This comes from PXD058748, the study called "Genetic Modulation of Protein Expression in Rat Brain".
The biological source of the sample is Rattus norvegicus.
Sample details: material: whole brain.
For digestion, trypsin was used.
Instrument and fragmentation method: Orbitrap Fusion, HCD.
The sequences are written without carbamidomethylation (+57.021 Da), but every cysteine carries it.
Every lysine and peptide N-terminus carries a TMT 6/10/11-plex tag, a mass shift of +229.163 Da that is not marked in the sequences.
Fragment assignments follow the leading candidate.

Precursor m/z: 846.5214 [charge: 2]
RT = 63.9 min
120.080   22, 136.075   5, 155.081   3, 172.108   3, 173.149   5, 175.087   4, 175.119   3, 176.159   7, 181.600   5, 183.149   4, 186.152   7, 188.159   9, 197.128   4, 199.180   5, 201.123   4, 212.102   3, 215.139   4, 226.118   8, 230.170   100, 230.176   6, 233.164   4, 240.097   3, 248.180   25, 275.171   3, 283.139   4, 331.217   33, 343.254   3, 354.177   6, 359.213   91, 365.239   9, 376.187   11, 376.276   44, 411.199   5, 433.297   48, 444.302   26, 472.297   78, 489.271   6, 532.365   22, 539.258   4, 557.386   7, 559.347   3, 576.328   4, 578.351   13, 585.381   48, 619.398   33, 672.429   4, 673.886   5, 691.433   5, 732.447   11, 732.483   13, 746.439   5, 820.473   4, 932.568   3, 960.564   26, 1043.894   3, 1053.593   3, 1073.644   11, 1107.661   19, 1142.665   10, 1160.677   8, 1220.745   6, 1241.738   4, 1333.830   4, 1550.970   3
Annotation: 120.080 Imm-F, 201.123 internal LS, 230.170 cleaved tag, 331.217 a1, 359.213 b1, 376.187 internal IFD, 376.276 y1, 433.297 y2, 444.302 a2, 472.297 b2, 489.271 internal IIFD, 532.365 y3, 557.386 a3, 585.381 b3, 619.398 y4, 732.447 b4, 732.483 y5, 932.568 a6, 960.564 b6, 1073.644 b7, 1107.661 y8, 1142.665 b8-H2O, 1160.677 b8, 1220.745 y9, 1241.738 b9-H2O, 1333.830 y10
Best candidate: EIIFDLLSVGK (prob. 0.99)
PTMs: only the fixed ones
Molecular formula: C74[13C]8H136N14[15N]2O21
Calculated monoisotopic mass: 1691.0275 Da
Precursor mass error: +0.4 ppm
Matched intensity: 77%
Bond coverage: 9 of 10
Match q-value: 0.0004
Precursor neutral mass: 1691.028 Da
Stretches of unproven order: D5-L6